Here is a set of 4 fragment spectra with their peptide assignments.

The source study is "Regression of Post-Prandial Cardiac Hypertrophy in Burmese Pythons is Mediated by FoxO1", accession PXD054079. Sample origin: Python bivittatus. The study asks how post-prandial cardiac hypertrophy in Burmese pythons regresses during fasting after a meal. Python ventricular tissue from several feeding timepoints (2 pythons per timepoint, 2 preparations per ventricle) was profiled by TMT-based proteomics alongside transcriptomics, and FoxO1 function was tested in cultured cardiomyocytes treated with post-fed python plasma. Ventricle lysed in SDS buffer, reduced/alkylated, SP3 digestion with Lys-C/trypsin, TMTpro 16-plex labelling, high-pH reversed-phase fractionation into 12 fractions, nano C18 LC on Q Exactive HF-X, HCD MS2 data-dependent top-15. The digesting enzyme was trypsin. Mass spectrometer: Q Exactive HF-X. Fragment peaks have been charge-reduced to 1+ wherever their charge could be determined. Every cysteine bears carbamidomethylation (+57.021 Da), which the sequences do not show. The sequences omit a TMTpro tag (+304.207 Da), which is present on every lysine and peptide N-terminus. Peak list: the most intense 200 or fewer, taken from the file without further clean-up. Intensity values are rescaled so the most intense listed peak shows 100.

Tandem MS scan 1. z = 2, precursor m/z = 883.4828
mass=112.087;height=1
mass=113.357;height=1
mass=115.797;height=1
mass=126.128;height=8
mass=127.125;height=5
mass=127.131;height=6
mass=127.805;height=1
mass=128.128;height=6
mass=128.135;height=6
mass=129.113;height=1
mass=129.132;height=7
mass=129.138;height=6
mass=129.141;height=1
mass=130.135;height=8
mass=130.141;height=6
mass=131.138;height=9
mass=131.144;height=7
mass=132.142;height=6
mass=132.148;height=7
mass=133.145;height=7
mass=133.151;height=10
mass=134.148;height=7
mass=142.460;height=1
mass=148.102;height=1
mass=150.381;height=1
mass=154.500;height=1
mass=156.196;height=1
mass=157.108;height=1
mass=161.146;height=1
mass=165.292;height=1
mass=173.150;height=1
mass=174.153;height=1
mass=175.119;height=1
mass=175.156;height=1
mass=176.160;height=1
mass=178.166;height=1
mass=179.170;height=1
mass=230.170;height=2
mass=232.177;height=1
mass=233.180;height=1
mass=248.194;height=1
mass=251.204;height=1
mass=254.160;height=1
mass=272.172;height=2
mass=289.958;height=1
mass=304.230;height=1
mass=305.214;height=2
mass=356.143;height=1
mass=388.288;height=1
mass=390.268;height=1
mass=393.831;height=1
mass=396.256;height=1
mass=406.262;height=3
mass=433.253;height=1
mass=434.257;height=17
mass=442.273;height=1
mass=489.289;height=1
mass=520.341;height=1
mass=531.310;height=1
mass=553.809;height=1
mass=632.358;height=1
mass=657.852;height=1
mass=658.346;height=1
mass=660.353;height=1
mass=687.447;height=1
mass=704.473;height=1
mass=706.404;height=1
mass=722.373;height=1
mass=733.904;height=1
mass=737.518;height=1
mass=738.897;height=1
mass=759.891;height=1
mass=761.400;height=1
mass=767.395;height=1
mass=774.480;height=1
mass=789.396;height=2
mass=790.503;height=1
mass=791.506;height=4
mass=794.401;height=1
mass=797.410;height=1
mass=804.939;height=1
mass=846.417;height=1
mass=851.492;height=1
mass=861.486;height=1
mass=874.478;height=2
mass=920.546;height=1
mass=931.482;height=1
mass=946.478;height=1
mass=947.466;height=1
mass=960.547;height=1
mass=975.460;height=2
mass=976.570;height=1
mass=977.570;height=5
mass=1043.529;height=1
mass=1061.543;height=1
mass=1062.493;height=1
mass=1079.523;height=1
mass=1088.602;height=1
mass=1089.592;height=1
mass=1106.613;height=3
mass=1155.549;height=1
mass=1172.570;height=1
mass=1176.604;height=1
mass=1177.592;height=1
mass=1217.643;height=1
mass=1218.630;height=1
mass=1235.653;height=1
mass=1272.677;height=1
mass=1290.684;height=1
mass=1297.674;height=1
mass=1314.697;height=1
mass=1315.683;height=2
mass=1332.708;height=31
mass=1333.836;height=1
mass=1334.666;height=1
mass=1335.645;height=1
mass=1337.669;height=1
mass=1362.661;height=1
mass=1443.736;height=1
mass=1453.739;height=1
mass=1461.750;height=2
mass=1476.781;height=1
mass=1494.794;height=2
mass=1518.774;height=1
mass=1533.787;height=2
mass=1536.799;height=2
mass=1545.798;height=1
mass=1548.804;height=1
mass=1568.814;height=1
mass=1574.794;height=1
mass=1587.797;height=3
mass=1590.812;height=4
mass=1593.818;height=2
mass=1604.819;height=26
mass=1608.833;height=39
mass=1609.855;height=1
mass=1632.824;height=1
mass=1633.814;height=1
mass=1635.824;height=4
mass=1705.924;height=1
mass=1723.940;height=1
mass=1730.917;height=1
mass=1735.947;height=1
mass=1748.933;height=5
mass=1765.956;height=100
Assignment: EPEEGESKPR - high, 99%
Assignments:
parent: 1765.956
y9: 1332.708
b1: 434.257
reporter: 133.151
reporter: 131.138
reporter: 130.135
reporter: 126.128
reporter: 134.148
reporter: 132.148
reporter: 131.144
reporter: 133.145
reporter: 129.132
reporter: 127.131
reporter: 129.138
reporter: 132.142
reporter: 128.135
reporter: 130.141
reporter: 128.128
y6: 977.570
reporter: 127.125
y4: 791.506
a1: 406.262
y7: 1106.613
parent-H2O²⁺: 874.478
y9-NH3: 1315.683
b4: 789.396
y2: 272.172
b8: 1494.794
tag ion: 305.214
b6: 975.460
b3: 660.353
y3: 704.473
y1: 175.119
y7²⁺: 553.809
y6²⁺: 489.289
y5: 920.546
y8: 1235.653
y9-H2O: 1314.697
y4-NH3: 774.480
b5: 846.417
y6-NH3: 960.547
a3: 632.358
y7-H2O: 1088.602
b7: 1062.493
a4: 761.400
y7-NH3: 1089.592
a6: 947.466
y8-H2O: 1217.643
y3-NH3: 687.447
imm R-NH3: 112.087
b8-H2O: 1476.781
b2: 531.310
int(GESK): 706.404
y9-NH3²⁺: 658.346
y8-NH3: 1218.630
y1-H2O: 157.108
y2-H2O: 254.160
reporter: 129.141
int(PEE): 356.143
b8-H2O²⁺: 738.897
y9-H2O²⁺: 657.852
imm R: 129.113

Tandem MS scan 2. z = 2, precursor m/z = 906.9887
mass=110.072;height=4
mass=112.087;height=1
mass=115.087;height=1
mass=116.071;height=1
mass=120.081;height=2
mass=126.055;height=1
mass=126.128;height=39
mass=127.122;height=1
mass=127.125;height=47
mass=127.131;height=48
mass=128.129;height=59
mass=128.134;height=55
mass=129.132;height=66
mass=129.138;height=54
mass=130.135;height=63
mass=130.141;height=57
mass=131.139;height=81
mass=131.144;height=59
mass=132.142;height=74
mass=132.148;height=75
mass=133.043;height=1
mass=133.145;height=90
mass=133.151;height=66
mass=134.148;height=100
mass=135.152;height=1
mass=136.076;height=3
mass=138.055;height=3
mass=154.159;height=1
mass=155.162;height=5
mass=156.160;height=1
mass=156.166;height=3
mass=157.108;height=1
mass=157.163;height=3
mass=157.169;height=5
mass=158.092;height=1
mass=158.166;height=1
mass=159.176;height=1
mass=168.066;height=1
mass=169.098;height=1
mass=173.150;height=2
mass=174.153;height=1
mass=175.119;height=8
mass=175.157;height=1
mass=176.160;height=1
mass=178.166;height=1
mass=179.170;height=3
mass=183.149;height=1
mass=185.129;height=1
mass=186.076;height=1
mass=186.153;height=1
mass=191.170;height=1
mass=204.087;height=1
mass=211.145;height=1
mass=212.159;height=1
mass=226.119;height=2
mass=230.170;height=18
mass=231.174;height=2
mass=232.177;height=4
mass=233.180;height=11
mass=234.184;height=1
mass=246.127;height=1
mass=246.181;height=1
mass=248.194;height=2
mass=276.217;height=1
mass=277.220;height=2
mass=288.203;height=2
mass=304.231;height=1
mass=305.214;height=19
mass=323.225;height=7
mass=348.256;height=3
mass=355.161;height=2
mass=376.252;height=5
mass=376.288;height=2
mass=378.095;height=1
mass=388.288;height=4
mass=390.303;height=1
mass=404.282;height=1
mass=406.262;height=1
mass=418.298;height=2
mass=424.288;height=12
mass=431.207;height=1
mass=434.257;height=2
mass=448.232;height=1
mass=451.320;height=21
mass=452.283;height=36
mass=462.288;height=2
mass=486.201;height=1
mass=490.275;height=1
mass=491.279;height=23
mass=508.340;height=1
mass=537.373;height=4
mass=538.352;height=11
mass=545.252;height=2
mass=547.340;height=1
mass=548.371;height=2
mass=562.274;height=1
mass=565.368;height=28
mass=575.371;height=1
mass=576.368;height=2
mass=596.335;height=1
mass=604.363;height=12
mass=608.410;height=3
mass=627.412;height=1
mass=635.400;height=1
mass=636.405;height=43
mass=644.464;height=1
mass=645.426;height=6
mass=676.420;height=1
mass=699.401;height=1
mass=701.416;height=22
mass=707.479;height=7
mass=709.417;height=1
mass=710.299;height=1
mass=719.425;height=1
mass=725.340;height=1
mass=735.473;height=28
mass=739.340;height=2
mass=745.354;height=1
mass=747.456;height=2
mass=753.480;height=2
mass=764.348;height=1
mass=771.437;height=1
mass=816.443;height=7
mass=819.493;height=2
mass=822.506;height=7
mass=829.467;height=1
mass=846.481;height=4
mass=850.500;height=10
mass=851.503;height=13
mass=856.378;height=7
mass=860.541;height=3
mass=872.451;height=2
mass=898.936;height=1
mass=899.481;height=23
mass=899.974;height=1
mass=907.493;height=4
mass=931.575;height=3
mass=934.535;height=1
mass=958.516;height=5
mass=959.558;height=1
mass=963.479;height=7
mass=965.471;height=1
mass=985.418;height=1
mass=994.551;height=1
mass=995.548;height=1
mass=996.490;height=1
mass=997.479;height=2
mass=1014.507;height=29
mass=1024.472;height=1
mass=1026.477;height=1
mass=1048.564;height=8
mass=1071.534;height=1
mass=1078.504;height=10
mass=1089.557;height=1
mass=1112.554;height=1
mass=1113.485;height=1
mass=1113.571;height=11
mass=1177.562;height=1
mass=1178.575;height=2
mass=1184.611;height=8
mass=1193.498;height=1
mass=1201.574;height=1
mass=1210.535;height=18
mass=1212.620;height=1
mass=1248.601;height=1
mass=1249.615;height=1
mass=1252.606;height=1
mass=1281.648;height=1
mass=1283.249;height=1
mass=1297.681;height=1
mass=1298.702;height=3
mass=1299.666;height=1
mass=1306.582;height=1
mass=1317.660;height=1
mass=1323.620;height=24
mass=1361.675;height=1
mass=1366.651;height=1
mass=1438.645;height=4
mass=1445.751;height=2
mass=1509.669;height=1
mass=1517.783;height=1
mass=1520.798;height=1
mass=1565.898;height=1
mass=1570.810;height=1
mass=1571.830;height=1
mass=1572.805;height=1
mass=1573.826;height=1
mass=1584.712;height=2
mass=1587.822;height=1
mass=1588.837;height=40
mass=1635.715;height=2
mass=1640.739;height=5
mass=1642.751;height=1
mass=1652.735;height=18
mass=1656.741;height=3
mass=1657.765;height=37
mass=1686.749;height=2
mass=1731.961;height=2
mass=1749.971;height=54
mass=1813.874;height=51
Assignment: FLAVN(deam)M(ox)DYSK - high, 99%
Assignments:
reporter: 134.148
reporter: 133.145
reporter: 131.139
reporter: 132.148
reporter: 132.142
reporter: 129.132
reporter: 133.151
reporter: 130.135
reporter: 131.144
reporter: 128.129
reporter: 130.141
reporter: 128.134
reporter: 129.138
reporter: 127.131
reporter: 127.125
b3: 636.405
reporter: 126.128
b1: 452.283
y6-CH4SO: 1014.507
b2: 565.368
b4: 735.473
y5-CH4SO: 899.481
y3: 701.416
y1: 451.320
tag ion: 305.214
a1: 424.288
y2: 538.352
y7-CH4SO: 1113.571
b5: 850.500
y6: 1078.504
b7-CH4SO: 1048.564
y8-CH4SO: 1184.611
a4: 707.479
y5: 963.479
y4: 816.443
a5: 822.506
a2: 537.373
imm Y: 136.076
a3: 608.410
imm F: 120.081
reporter: 135.152
b7: 1112.554
int(N(deam)M(ox)D): 378.095
reporter: 127.122
y8: 1248.601

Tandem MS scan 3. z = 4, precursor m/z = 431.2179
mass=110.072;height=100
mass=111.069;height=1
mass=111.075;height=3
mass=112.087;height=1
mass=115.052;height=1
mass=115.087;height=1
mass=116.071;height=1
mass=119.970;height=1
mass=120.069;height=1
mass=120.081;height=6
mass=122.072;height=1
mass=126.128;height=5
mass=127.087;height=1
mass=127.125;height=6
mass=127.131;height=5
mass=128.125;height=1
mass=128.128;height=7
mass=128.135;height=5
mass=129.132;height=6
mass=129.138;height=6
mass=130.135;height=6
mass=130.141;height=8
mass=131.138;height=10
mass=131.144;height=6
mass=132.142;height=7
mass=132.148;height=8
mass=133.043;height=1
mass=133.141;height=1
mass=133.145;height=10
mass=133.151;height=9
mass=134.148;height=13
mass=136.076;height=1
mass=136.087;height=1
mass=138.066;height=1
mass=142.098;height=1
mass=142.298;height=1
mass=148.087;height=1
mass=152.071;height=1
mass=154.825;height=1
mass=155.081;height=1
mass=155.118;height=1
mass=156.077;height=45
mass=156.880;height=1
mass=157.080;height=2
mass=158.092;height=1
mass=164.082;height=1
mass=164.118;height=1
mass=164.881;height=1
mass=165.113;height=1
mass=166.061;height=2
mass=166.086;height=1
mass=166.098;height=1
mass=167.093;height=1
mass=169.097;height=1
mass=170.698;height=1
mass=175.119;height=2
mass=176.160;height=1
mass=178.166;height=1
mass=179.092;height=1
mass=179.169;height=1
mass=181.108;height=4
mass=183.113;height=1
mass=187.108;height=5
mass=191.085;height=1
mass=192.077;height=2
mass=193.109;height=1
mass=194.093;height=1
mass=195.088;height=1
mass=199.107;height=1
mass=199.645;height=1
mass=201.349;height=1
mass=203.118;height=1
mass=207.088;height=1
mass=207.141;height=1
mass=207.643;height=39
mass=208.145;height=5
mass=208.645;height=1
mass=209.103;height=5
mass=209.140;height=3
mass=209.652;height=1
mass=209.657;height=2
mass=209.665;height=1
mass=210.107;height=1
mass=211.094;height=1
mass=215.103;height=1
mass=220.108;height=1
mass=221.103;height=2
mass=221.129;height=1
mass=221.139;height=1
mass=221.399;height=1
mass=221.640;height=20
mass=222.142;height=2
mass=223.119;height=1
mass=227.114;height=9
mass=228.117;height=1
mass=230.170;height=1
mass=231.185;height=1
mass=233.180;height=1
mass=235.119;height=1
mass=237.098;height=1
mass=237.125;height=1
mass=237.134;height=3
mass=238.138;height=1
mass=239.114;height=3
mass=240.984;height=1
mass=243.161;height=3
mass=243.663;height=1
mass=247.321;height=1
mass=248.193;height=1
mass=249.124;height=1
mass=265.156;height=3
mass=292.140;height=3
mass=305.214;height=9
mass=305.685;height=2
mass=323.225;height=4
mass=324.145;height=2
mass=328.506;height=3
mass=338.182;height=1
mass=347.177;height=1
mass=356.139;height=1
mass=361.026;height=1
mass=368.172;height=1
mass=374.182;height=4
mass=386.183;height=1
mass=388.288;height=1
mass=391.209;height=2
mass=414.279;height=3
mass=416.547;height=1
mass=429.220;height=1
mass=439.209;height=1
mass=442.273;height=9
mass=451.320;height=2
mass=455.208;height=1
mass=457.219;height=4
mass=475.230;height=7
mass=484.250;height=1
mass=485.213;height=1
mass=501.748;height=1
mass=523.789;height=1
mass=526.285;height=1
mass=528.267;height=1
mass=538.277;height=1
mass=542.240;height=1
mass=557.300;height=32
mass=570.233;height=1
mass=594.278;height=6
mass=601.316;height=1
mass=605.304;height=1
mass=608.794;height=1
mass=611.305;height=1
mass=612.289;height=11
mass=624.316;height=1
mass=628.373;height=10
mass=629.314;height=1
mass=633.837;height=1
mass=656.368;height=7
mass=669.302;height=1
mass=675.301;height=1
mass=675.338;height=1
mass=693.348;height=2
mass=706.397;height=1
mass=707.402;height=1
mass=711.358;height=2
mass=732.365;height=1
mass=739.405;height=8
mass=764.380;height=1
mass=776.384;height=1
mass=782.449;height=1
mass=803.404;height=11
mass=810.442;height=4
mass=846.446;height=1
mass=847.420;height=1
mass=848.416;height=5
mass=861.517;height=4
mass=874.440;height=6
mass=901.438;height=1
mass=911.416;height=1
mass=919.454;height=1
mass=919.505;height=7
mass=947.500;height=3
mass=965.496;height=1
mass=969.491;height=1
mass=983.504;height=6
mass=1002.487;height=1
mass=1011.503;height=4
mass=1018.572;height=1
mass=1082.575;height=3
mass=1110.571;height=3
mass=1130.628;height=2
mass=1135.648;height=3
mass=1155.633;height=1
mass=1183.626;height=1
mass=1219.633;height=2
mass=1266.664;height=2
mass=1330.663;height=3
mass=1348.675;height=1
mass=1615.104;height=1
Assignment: HDVM(ox)AHVHTFAH - high, 99%
Assignments:
imm H: 110.072
y1: 156.077
b2: 557.300
b1²⁺: 221.640
reporter: 134.148
y5: 612.289
b4: 803.404
reporter: 131.138
a3: 628.373
reporter: 133.145
reporter: 133.151
tag ion: 305.214
y2: 227.114
b1: 442.273
reporter: 130.141
reporter: 132.148
b4-CH4SO: 739.405
reporter: 132.142
y4: 475.230
b3: 656.368
reporter: 128.128
reporter: 129.132
reporter: 131.144
reporter: 130.135
b5: 874.440
reporter: 129.138
y5-H2O: 594.278
imm F: 120.081
reporter: 127.125
a6: 983.504
reporter: 127.131
y2-H2O: 209.103
reporter: 128.135
reporter: 126.128
int(DV-CO): 187.108
y7: 848.416
b5-CH4SO: 810.442
y4-H2O: 457.219
y3: 374.182
b6: 1011.503
imm H iso1: 111.075
b6-CH4SO: 947.500
b7: 1110.571
a1: 414.279
int(HT): 239.114
int(HV): 237.134
b9-H2O: 1330.663
int(HV-CO): 209.140
a7: 1082.575
y6: 711.358
y6-H2O: 693.348
y1 iso1: 157.080
b1²⁺ iso1: 222.142
int(HT-H2O): 221.103
int(HTF): 386.183
int(HTF-H2O): 368.172
y8: 919.454
int(TF): 249.124
b9: 1348.675
b8-CH4SO: 1183.626
b8³⁺: 416.547
int(M(ox)AH): 356.139
int(TF-CO): 221.129
y1-H2O: 138.066
y6-H2O²⁺: 347.177
int(VM(ox)AH): 455.208
int(VHT): 338.182
int(DV): 215.103
a5: 846.446
reporter: 128.125
y2 iso1: 228.117
reporter: 133.141
b8²⁺: 624.316
int(HV) iso1: 238.138
y9-CH4SO: 1002.487
y8-H2O: 901.438

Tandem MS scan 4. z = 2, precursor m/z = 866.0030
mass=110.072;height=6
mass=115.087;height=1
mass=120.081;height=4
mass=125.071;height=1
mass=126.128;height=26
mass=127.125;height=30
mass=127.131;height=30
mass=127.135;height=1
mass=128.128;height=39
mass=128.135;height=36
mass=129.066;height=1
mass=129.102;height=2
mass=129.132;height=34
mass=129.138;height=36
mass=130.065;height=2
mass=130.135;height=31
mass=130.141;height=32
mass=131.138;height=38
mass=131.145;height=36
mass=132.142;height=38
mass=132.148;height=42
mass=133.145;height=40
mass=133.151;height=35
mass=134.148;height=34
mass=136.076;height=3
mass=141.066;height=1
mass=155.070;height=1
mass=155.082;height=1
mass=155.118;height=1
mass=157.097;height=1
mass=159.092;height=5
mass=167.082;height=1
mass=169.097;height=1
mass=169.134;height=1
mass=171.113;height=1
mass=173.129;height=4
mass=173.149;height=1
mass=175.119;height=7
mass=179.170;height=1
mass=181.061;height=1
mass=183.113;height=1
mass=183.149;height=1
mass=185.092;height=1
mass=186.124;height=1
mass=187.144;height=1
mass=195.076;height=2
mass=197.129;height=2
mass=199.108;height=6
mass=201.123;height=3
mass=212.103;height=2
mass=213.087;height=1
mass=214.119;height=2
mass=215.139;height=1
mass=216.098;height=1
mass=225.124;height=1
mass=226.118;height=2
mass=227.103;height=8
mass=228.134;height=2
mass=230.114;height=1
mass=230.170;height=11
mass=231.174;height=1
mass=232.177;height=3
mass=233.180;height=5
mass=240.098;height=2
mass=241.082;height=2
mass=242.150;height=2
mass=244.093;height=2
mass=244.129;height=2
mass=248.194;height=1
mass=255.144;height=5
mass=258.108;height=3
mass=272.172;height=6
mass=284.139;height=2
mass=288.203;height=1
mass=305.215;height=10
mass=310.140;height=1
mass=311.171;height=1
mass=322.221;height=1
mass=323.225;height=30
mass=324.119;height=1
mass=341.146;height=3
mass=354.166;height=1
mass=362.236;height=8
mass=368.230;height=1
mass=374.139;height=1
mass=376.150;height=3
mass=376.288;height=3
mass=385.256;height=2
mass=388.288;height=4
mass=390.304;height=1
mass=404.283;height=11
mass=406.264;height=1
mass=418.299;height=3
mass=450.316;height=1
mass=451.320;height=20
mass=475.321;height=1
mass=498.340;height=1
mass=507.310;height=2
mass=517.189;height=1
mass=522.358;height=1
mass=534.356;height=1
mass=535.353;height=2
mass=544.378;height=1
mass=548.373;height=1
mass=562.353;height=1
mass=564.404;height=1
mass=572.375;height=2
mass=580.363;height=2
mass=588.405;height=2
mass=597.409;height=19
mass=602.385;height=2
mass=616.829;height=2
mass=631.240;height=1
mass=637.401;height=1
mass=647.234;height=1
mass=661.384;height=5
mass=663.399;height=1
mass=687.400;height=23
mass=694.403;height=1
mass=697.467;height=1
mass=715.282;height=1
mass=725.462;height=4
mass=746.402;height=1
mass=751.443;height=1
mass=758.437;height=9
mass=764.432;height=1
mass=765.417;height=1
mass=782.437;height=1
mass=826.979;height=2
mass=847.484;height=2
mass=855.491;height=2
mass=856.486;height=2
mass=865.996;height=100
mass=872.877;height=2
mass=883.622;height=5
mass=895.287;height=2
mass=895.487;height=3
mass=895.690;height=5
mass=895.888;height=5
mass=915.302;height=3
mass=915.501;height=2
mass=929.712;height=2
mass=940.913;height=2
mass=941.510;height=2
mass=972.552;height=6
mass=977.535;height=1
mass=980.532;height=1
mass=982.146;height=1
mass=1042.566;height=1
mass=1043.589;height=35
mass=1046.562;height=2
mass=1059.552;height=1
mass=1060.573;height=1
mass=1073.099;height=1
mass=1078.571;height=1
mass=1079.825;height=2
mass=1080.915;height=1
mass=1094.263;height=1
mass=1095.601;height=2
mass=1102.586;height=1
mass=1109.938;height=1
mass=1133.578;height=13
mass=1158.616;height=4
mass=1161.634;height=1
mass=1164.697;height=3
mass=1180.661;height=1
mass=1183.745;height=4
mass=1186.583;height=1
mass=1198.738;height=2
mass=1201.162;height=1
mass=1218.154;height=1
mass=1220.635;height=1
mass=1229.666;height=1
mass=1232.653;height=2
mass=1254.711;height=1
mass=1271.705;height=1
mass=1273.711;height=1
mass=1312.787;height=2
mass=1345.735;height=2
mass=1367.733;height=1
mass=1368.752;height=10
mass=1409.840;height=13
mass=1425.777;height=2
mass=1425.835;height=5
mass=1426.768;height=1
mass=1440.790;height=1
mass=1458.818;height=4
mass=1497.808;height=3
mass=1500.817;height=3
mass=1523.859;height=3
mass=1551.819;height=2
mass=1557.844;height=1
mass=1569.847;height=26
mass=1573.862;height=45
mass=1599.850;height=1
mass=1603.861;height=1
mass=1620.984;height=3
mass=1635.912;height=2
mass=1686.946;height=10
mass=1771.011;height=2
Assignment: GPLDAPYDVILPR with an M+1 precursor - fairly high, 90%
Assignments:
reporter: 132.148
reporter: 133.145
reporter: 128.128
reporter: 131.138
reporter: 132.142
reporter: 128.135
reporter: 129.138
reporter: 131.145
reporter: 133.151
y9: 1043.589
reporter: 134.148
reporter: 129.132
reporter: 130.141
reporter: 130.135
reporter: 127.125
reporter: 127.131
reporter: 126.128
b4: 687.400
y5: 597.409
b8: 1133.578
tag ion: 305.215
y12: 1368.752
b5: 758.437
b1: 362.236
y1: 175.119
y8: 972.552
y2: 272.172
y2-NH3: 255.144
y10: 1158.616
b11: 1458.818
int(PYD): 376.150
imm Y: 136.076
parent-H2O²⁺: 856.486
b9: 1232.653
b3: 572.375
b10: 1345.735
b6: 855.491
y3: 385.256
y11: 1271.705
y4: 498.340
y3-NH3: 368.230
a3: 544.378
reporter: 127.135